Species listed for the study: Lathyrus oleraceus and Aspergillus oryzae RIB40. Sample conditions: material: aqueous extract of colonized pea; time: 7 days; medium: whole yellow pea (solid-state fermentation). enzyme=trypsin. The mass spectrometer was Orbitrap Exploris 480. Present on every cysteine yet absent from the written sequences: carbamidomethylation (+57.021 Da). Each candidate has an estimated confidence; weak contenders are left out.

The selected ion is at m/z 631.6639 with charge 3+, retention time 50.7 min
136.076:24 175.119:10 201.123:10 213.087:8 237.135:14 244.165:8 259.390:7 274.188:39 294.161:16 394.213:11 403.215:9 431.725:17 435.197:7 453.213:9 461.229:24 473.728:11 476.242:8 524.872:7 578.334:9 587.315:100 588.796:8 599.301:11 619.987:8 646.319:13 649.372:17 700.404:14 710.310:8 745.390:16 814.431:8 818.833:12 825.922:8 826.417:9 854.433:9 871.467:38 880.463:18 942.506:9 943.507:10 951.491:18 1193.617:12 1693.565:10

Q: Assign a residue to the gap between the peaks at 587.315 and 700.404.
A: The gap comes to 113.089. The residue that fits is leucine or isoleucine (L/I), residue mass 113.084.

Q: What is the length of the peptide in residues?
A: The peptide is 19 residues long.

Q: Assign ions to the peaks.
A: 175.119 y1 +R, 274.188 y2 +V, 587.315 y5 +PTD, 294.161 y5^2, 700.404 y6 +L, 814.431 y7 +N, 871.467 y8 +G, 942.506 y9 +A, 237.135 b2 +VH, 578.334 b5 +LDL, 649.372 b6 +A, 880.463 b9 +SSG, 951.491 b10 +A, 476.242 b10^2, 854.433 y8-NH3, 403.215 b8-H2O^2, 431.725 b9-H2O^2, 588.796 b13-NH3^2, 943.507 y9+i

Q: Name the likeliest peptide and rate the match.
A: VHLDLASSGAAGNLPTDVR (0.99)

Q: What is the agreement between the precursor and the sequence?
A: -2.8 ppm, based on a calculated m/z of 631.6657.

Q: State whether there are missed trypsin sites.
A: Missed cleavages: none.

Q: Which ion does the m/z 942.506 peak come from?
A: You are looking at y9 at m/z 942.506, which corresponds to the last 9 residues (AGNLPTDVR), charge 1+.

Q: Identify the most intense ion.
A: Ion: y5. m/z: 587.315. Corresponds to the last 5 residues (PTDVR), charge 1+.